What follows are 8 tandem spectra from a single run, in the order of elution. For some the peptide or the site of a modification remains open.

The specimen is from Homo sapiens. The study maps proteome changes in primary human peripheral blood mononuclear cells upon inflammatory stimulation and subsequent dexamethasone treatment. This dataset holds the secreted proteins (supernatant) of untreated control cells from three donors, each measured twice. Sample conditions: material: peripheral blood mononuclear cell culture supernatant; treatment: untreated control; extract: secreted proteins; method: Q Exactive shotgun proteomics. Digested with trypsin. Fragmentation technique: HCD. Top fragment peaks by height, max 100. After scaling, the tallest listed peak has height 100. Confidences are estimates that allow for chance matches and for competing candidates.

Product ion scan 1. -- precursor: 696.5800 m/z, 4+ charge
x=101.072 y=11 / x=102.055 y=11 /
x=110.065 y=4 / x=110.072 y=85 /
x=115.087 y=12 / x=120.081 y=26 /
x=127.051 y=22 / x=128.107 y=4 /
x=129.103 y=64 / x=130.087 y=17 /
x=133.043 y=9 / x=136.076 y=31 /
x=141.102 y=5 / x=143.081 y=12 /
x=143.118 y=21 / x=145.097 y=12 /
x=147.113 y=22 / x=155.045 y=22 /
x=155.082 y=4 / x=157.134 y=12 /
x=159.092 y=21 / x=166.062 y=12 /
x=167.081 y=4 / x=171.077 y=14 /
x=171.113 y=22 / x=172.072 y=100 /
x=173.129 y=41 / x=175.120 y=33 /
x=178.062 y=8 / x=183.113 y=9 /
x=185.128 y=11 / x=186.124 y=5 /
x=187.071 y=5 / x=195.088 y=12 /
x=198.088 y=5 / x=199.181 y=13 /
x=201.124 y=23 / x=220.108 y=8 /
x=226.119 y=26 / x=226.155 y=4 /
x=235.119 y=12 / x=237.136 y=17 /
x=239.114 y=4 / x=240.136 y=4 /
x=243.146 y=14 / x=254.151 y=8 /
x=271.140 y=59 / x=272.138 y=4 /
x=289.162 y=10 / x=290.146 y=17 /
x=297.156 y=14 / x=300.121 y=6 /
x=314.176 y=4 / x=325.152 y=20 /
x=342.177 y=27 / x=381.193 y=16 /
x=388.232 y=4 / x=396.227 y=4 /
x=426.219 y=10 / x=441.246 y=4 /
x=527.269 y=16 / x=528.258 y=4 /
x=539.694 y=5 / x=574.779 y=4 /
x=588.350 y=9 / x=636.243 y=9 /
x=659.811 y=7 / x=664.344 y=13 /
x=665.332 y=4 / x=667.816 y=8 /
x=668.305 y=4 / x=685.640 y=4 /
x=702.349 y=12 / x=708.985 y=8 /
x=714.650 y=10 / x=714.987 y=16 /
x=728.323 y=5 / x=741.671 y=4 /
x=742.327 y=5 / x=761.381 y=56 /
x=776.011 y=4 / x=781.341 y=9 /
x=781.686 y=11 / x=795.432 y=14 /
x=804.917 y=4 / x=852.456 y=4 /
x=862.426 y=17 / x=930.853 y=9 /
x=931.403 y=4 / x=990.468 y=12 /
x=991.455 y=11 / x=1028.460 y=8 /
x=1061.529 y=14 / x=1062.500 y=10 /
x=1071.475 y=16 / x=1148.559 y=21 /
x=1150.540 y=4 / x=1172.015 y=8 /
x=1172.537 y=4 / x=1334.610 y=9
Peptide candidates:
#1 GNVAVTVSGHTC(cam)QHWSAQTPHTHNR via the M+1 peak, 90%
Residues the ladder does not order: G1-N2, T6-V7, G9-H14, A17-Q18, P20-H21
Annotation: 101.072 (imm(Q)) | 110.072 (imm(H)) | 133.043 (imm(C(cam))) | 143.118 (internal VA-CO) | 155.045 (b2-NH3) | 159.092 (imm(W)) | 171.113 (internal VA) | 172.072 (b2) | 173.129 (internal VT-CO) | 175.120 (y1) | 183.113 (internal VT-H2O) | 195.088 (internal GH) | 201.124 (internal VT) | 235.119 (internal PH) | 239.114 (internal HT) | 243.146 (a3) | 271.140 (b3) | 272.138 (y2-NH3) | 289.162 (y2) | 325.152 (b4-NH3) | 342.177 (b4) | 381.193 (y6^2) | 426.219 (y3) | 441.246 (b5) | 527.269 (y4) | 574.779 (y10^2) | 667.816 (y11^2) | 685.640 (y17^3) | 714.650 (y18^3) | 714.987 (y18^3 M+1) | 761.381 (y6) | 862.426 (y7) | 1061.529 (y9) | 1071.475 (y18^2) | 1148.559 (y10)

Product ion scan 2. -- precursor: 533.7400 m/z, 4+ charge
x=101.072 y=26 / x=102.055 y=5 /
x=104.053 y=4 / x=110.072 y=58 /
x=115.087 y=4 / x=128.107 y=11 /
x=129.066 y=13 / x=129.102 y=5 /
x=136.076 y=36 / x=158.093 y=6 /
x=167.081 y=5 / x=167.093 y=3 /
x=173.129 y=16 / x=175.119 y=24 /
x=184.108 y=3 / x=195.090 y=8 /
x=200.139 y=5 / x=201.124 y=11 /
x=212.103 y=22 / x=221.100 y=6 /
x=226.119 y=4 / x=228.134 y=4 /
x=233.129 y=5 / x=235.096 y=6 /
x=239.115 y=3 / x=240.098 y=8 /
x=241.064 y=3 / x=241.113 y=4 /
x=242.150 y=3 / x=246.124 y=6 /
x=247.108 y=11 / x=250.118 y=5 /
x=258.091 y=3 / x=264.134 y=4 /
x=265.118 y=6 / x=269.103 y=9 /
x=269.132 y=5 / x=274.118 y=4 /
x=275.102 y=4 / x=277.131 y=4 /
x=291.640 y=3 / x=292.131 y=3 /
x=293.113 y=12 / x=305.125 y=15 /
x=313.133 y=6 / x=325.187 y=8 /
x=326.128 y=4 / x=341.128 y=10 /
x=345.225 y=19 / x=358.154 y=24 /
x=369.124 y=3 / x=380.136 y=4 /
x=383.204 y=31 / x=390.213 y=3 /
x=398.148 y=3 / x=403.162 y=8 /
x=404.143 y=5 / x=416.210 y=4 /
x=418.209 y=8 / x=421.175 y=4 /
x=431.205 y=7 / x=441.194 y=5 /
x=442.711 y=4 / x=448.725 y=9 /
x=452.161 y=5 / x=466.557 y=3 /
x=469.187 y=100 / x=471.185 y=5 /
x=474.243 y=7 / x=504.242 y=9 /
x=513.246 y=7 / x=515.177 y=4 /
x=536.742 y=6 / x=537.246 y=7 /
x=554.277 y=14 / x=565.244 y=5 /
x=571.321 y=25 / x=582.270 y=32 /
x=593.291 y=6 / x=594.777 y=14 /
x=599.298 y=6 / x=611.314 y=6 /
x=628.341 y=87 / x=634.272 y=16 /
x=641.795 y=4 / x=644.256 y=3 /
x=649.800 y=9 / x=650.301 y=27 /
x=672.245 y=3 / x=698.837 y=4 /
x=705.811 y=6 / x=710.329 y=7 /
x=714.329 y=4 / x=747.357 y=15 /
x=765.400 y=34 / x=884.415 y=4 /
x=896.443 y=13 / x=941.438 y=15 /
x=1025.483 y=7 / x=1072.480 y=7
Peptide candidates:
#1 (ac)-M(ox)C(cam)PQLQQYEMHGPEGLR, 99%
Precursor mass error: +1.1 ppm
Residues the ladder does not order: M1-Q7, P13-E14, G15-L16
Annotation: 101.072 (imm(Q)) | 102.055 (imm(E)) | 104.053 (imm(M)) | 110.072 (imm(H)) | 136.076 (imm(Y)) | 158.093 (y1-NH3) | 175.119 (y1) | 326.128 (internal MHG) | 345.225 (y3) | 380.136 (internal EMH-H2O) | 383.204 (y7^2) | 398.148 (internal EMH) | 403.162 (internal QYE-H2O) | 421.175 (internal QYE) | 448.725 (y8^2) | 504.242 (y9-H2O^2) | 513.246 (y9^2) | 571.321 (y5) | 594.777 (y10^2) | 611.314 (y6-NH3) | 628.341 (y6) | 649.800 (y11-H2O^2) | 714.329 (y12-NH3^2) | 765.400 (y7) | 896.443 (y8) | 1025.483 (y9)

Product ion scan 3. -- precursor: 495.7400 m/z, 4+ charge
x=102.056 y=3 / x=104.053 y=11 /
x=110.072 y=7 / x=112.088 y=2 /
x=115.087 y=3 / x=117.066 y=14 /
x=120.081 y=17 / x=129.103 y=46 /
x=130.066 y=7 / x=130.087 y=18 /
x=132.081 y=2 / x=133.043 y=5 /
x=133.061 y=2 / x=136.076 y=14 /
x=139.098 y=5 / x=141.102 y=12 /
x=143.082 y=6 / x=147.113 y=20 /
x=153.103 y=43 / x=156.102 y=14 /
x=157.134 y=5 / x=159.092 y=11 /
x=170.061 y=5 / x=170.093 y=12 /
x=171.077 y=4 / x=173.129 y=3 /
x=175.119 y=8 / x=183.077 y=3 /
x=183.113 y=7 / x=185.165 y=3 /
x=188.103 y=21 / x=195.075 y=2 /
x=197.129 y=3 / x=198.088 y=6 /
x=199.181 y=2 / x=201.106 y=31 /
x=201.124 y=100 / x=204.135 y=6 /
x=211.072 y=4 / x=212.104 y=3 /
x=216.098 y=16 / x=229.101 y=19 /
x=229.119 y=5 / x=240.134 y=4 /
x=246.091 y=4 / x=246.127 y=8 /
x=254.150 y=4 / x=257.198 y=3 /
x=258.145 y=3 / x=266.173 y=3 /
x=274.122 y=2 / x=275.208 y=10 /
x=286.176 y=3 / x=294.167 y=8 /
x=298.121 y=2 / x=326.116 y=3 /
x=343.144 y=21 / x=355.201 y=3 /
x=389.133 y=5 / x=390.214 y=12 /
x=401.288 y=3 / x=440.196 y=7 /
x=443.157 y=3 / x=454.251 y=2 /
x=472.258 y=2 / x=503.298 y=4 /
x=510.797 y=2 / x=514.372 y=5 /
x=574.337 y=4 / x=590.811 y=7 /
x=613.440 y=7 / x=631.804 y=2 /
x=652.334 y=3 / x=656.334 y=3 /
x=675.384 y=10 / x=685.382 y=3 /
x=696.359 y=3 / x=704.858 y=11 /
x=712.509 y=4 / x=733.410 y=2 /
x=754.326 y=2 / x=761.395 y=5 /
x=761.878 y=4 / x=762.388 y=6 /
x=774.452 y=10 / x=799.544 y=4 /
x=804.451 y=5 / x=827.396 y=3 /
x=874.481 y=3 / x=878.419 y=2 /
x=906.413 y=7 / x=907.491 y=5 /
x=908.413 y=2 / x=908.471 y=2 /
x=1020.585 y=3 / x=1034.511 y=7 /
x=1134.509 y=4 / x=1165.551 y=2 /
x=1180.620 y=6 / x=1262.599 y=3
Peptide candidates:
#1 DIPMN(deam)PMC(cam)IYRSPEKK, 55%
#2 DIPMNPMC(cam)IYRSPEKK via the M+1 peak, 45%
Either deamidation, or the instrument picked a heavier isotope.
Annotation under the best match: 102.056 (imm(E)) | 104.053 (imm(M)) | 112.088 (imm(R-NH3)) | 129.103 (y1-H2O) | 130.087 (y1-NH3) | 133.043 (imm(C(cam))) | 136.076 (imm(Y)) | 147.113 (y1) | 201.124 (a2) | 229.119 (b2) | 257.198 (y2-H2O) | 275.208 (y2) | 355.201 (internal PEK) | 389.133 (internal PMC(cam)) | 454.251 (y7^2) | 510.797 (y8^2) | 590.811 (y9^2) | 656.334 (y10^2) | 704.858 (y11^2) | 908.413 (b15-H2O^2) | 1020.585 (y8) | 1180.620 (y9)

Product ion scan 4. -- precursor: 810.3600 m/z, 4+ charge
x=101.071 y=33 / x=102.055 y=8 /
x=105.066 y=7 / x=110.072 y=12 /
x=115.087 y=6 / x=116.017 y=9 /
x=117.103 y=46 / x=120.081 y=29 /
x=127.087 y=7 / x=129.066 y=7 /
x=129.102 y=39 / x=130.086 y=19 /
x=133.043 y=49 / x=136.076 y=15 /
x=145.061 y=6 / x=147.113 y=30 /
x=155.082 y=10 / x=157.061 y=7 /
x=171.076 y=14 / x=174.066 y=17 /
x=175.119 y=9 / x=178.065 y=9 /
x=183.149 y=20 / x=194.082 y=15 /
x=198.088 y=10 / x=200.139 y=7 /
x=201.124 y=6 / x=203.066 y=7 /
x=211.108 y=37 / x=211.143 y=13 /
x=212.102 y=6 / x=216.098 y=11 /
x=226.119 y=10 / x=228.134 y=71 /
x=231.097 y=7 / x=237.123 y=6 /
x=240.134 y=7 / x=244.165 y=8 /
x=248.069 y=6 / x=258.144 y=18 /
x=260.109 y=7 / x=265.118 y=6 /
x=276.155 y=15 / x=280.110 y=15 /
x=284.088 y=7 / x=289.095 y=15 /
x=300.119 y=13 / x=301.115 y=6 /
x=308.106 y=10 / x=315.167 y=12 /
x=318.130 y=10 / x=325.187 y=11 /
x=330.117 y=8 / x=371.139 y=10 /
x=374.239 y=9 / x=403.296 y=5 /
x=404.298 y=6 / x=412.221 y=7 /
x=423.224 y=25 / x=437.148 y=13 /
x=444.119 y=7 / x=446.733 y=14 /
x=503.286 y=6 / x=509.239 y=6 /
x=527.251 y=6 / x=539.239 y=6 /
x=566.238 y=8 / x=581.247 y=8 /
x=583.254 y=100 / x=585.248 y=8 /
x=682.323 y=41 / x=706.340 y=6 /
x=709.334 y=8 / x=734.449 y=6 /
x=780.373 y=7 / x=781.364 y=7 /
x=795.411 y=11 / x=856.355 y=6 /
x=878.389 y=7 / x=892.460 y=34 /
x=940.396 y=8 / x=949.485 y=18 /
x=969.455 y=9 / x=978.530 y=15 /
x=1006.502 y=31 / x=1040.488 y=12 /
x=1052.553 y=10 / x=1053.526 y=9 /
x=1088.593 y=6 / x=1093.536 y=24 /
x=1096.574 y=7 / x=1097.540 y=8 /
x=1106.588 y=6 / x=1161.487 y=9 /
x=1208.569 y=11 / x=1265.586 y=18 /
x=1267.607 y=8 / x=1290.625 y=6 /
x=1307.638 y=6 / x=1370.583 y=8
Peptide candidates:
#1 VQSTELC(cam)AGHLAGGTDSC(cam)QGDSGGPLVC(cam)FEK via the M+1 peak, 80%
#2 VQSTELC(cam)AGHLAGGTDSC(cam)Q(deam)GDSGGPLVC(cam)FEK, 10%
Either deamidation, or the instrument picked a heavier isotope.
Annotation under the best match: 101.071 (imm(Q)) | 102.055 (imm(E)) | 110.072 (imm(H)) | 120.081 (imm(F)) | 127.087 (internal GP-CO) | 129.066 (internal AG) | 129.102 (y1-H2O) | 130.086 (y1-NH3) | 133.043 (imm(C(cam))) | 145.061 (internal SG) | 147.113 (y1) | 155.082 (internal GP) | 183.149 (internal PL-CO) | 198.088 (internal QS-H2O) | 200.139 (a2) | 203.066 (internal DS) | 211.108 (b2-NH3) | 211.143 (internal PL) | 212.102 (internal GGP) | 216.098 (internal QS) | 228.134 (b2) | 231.097 (internal TE) | 248.069 (internal SC(cam)) | 258.144 (y2-H2O) | 276.155 (y2) | 280.110 (internal C(cam)F-CO) | 289.095 (internal C(cam)Q) | 300.119 (internal STE-H2O) | 301.115 (internal QGD) | 308.106 (internal C(cam)F) | 315.167 (b3) | 318.130 (internal STE) | 325.187 (internal GGPL) | 423.224 (y3) | 437.148 (internal C(cam)FE) | 446.733 (y7^2) | 527.251 (b5-H2O) | 583.254 (y4) | 682.323 (y5) | 795.411 (y6) | 892.460 (y7) | 949.485 (y8) | 1006.502 (y9) | 1093.536 (y10) | 1208.569 (y11) | 1265.586 (y12) | 1267.607 (b12)

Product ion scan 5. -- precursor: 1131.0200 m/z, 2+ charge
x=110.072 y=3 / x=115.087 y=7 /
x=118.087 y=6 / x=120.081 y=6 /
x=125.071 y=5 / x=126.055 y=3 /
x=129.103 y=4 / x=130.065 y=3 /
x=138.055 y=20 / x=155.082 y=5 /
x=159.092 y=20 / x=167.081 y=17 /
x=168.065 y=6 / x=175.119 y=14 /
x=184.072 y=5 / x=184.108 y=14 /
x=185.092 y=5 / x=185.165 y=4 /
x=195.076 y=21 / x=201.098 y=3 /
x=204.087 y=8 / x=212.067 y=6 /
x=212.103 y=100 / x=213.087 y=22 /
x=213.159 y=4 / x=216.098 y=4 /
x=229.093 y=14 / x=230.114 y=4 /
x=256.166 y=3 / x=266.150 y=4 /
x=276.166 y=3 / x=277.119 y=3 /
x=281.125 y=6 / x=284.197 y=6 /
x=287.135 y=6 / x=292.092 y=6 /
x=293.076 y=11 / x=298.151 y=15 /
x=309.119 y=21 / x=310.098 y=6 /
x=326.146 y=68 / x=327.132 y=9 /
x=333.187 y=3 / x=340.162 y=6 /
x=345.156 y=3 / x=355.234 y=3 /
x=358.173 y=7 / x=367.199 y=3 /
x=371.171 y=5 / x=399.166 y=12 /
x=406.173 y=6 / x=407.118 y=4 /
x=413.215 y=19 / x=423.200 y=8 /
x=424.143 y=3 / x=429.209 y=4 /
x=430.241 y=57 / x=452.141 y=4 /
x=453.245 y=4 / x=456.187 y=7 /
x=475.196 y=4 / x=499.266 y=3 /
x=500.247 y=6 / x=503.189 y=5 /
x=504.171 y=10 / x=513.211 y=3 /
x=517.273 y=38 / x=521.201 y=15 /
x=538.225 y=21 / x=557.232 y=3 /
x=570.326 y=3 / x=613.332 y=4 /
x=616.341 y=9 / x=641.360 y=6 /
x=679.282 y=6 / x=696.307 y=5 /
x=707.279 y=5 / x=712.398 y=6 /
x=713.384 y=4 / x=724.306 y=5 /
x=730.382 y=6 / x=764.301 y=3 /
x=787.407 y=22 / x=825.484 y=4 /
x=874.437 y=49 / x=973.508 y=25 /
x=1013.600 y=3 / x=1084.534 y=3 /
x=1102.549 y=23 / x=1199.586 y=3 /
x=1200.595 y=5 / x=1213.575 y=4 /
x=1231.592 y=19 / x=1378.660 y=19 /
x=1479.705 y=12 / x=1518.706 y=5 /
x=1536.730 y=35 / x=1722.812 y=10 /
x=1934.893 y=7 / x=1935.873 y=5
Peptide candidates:
#1 PNNPDWGTFEEVSGNVSPGTR via the M+1 peak, 90%
Residues the ladder does not order: P1-N2
Annotation: 120.081 (imm(F)) | 155.082 (internal PG) | 159.092 (imm(W)) | 167.081 (internal SP-H2O) | 175.119 (y1) | 184.108 (a2) | 185.092 (internal SP) | 195.076 (b2-NH3) | 201.098 (internal NN-CO) | 212.103 (b2) | 213.087 (internal PD) | 229.093 (internal NN) | 276.166 (y2) | 277.119 (internal FE) | 298.151 (a3) | 309.119 (b3-NH3) | 326.146 (b3) | 327.132 (internal NPD) | 333.187 (y3) | 345.156 (internal WGT) | 358.173 (internal VSGN) | 399.166 (internal PDW) | 406.173 (b4-NH3) | 413.215 (y4-NH3) | 423.200 (b4) | 430.241 (y4) | 456.187 (internal PDWG) | 499.266 (y5-H2O) | 500.247 (y5-NH3) | 513.211 (internal NPDW) | 517.273 (y5) | 521.201 (b5-NH3) | 538.225 (b5) | 557.232 (internal PDWGT) | 616.341 (y6) | 696.307 (a6) | 707.279 (b6-NH3) | 724.306 (b6) | 730.382 (y7) | 764.301 (b7-NH3) | 787.407 (y8) | 874.437 (y9) | 973.508 (y10) | 1084.534 (y11-H2O) | 1102.549 (y11) | 1213.575 (y12-H2O) | 1231.592 (y12) | 1378.660 (y13) | 1479.705 (y14) | 1518.706 (y15-H2O) | 1536.730 (y15) | 1722.812 (y16) | 1934.893 (y18)

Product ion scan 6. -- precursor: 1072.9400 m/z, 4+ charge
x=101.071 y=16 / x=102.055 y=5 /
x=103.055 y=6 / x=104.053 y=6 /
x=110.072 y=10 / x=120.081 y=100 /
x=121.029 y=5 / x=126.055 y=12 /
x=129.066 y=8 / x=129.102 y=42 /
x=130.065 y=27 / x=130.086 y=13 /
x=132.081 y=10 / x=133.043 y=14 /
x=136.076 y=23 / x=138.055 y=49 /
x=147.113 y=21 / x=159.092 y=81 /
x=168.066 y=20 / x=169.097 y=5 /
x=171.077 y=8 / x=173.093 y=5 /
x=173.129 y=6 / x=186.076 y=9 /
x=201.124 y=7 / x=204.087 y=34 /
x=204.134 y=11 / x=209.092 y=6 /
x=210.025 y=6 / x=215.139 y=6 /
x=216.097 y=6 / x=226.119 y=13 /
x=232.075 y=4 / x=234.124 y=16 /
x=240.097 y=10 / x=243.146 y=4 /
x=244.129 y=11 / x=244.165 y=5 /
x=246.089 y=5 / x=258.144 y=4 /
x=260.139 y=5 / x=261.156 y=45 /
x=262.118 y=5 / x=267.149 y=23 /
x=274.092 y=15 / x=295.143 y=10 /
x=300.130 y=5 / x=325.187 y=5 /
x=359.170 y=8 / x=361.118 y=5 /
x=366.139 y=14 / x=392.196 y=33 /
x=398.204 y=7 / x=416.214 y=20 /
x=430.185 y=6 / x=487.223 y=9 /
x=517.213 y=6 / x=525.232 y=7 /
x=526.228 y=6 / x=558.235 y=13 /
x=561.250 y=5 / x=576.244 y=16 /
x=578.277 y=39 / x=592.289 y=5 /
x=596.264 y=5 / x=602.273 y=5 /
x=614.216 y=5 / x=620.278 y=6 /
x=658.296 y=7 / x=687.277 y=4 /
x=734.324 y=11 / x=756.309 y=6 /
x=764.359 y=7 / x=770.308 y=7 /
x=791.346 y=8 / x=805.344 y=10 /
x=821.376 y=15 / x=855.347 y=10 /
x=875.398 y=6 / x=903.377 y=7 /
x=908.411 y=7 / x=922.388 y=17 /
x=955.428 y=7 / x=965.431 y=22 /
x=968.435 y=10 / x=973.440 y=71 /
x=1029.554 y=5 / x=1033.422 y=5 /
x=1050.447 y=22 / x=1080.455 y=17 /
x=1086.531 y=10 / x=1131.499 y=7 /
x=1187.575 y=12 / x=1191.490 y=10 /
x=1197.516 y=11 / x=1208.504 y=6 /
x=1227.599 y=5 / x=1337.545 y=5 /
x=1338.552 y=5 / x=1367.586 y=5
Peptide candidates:
#1 FFTSHNGMQFSTWDNDNDKFEGNC(cam)AEQDGSGWWMNK via the M+1 peak, 85%
Residues the ladder does not order: T3-H5, S11-A25
Annotation: 101.071 (imm(Q)) | 102.055 (imm(E)) | 104.053 (imm(M)) | 110.072 (imm(H)) | 120.081 (imm(F)) | 129.102 (y1-H2O) | 130.086 (y1-NH3) | 133.043 (imm(C(cam))) | 147.113 (y1) | 159.092 (imm(W)) | 232.075 (internal C(cam)A) | 243.146 (y2-H2O) | 244.129 (y2-NH3) | 246.089 (internal MN) | 261.156 (y2) | 267.149 (a2) | 295.143 (b2) | 361.118 (internal C(cam)AE) | 392.196 (y3) | 430.185 (internal GWW) | 517.213 (b9-NH3^2) | 561.250 (y4-NH3) | 578.277 (y4) | 592.289 (a5) | 602.273 (b5-H2O) | 620.278 (b5) | 734.324 (b6) | 764.359 (y5) | 791.346 (b7) | 821.376 (y6) | 908.411 (y7) | 922.388 (b8) | 965.431 (y8) | 1033.422 (b9-NH3) | 1050.447 (b9) | 1080.455 (y9) | 1191.490 (y10-NH3) | 1197.516 (b10) | 1208.504 (y10) | 1337.545 (y11) | 1338.552 (y11 M+1) | 1367.586 (b12-H2O)

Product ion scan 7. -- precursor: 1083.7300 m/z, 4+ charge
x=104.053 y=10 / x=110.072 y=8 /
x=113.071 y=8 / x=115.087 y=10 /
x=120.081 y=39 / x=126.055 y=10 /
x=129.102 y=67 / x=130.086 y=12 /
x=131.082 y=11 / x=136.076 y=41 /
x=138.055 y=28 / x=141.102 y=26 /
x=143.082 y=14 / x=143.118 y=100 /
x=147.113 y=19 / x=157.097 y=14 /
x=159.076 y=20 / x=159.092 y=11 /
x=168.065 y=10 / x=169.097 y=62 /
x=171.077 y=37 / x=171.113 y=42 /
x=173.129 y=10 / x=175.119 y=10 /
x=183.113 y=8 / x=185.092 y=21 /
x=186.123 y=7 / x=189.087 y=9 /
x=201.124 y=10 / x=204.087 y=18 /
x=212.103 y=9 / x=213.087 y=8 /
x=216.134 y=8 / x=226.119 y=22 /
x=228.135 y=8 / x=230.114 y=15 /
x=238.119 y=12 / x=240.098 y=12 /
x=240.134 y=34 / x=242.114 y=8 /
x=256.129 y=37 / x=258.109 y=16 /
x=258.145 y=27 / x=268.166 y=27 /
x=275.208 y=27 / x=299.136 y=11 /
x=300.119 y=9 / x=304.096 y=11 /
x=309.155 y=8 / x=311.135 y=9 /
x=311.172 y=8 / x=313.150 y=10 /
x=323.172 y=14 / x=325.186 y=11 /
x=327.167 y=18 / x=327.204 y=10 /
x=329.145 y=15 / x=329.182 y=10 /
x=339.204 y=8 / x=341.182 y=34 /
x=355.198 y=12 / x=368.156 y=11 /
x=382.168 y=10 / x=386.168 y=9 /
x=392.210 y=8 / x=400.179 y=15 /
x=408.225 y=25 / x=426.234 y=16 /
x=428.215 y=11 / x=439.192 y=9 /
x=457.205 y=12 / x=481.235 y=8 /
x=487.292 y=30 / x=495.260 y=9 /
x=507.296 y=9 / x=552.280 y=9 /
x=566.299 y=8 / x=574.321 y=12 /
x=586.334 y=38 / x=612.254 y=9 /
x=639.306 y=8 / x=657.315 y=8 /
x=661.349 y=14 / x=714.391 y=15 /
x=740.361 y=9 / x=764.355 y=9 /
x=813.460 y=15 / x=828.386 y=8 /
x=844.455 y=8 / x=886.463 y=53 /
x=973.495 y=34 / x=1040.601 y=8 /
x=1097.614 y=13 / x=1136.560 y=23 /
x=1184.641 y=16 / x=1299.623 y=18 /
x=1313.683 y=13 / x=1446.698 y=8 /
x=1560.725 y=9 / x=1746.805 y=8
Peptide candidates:
#1 GISTSAASPAVGTVGMDMDEDDDFSKWNFYYSPQSSPDKK via the M+1 peak, 90%
Residues the ladder does not order: G1-I2, T4-K26, P33-Q34, P37-D38
Annotation: 104.053 (imm(M)) | 120.081 (imm(F)) | 129.102 (y1-H2O) | 130.086 (y1-NH3) | 136.076 (imm(Y)) | 143.118 (a2) | 147.113 (y1) | 159.092 (imm(W)) | 171.113 (b2) | 212.103 (internal SAA-H2O) | 228.135 (internal AVG) | 230.114 (internal SAA) | 238.119 (internal ASP-H2O) | 240.134 (b3-H2O) | 256.129 (internal ASP) | 258.145 (b3) | 268.166 (internal PAV) | 275.208 (y2) | 300.119 (internal SPD) | 304.096 (internal GMD) | 313.150 (internal SPQ) | 325.186 (internal PAVG) | 327.167 (internal AASP) | 329.182 (internal AVGT) | 341.182 (b4-H2O) | 355.198 (internal SPAV) | 426.234 (internal PAVGT) | 428.215 (b5-H2O) | 487.292 (y4) | 574.321 (y5) | 657.315 (b8-H2O) | 661.349 (y6) | 886.463 (y8) | 973.495 (y9) | 1136.560 (y10) | 1299.623 (y11) | 1446.698 (y12) | 1560.725 (y13) | 1746.805 (y14)

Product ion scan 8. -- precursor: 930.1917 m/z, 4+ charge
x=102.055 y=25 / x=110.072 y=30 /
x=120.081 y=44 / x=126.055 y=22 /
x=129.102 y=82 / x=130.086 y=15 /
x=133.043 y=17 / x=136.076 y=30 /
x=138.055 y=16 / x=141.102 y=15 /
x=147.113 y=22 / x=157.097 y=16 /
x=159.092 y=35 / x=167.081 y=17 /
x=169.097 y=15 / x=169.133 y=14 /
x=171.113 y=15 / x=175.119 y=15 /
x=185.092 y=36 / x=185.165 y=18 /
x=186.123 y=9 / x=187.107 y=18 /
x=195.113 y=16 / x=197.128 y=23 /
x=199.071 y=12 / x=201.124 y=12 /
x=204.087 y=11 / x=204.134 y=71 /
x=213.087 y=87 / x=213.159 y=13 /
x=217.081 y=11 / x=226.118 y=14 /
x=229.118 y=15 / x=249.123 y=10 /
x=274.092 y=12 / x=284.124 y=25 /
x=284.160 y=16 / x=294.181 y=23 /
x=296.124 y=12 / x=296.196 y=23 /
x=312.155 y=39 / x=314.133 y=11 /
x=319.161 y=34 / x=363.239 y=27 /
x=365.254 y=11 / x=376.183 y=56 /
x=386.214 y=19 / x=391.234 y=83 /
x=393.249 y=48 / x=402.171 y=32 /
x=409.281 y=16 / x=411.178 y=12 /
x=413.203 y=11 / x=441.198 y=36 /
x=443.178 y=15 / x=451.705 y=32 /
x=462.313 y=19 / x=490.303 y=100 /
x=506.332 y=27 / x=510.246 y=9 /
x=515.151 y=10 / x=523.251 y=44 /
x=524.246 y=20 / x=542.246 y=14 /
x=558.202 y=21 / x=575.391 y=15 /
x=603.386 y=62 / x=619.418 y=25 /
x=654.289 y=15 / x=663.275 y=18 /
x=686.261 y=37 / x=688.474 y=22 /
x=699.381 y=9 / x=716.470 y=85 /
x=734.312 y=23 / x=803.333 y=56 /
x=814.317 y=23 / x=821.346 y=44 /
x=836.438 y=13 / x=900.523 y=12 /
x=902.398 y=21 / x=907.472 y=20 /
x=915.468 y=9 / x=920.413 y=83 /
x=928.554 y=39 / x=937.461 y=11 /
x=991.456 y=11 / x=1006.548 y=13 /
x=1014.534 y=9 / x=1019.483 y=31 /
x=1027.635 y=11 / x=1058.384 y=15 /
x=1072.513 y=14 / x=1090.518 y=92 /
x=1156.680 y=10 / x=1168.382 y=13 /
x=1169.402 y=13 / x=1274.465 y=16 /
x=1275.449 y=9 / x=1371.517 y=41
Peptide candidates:
#1 KC(cam)SGTEASVVAPPPVVLLPDVETPSEEDC(cam)MFGN(deam)GK, 90%
Precursor mass error: +3.2 ppm
Residues the ladder does not order: K1-E6, P12-T23, S25-E26, E27-D28
Annotation: 102.055 (imm(E)) | 120.081 (imm(F)) | 129.102 (y1-H2O) | 130.086 (y1-NH3) | 133.043 (imm(C(cam))) | 147.113 (y1) | 186.123 (y2-H2O) | 187.107 (y2-NH3) | 204.134 (y2) | 294.181 (internal PPV) | 296.124 (internal PSE-H2O) | 296.196 (internal PVV) | 312.155 (internal PDV) | 314.133 (internal PSE) | 319.161 (y3) | 376.183 (y4) | 391.234 (internal PPPV) | 393.249 (internal PPVV) | 402.171 (b8-H2O^2) | 409.281 (internal PVVL) | 411.178 (b8^2) | 441.198 (internal PDVE) | 443.178 (internal PSEE) | 451.705 (b9-H2O^2) | 490.303 (internal PPPVV) | 506.332 (internal PPVVL) | 510.246 (b10^2) | 523.251 (y5) | 542.246 (internal PDVET) | 558.202 (internal PSEED) | 603.386 (internal PPPVVL) | 619.418 (internal PPVVLL) | 654.289 (y6) | 663.275 (b6) | 686.261 (y12^2) | 734.312 (b7) | 803.333 (b8-H2O) | 814.317 (y7) | 821.346 (b8) | 902.398 (b9-H2O) | 920.413 (b9) | 1019.483 (b10) | 1058.384 (y9) | 1072.513 (b11-H2O) | 1090.518 (b11) | 1274.465 (y11) | 1371.517 (y12)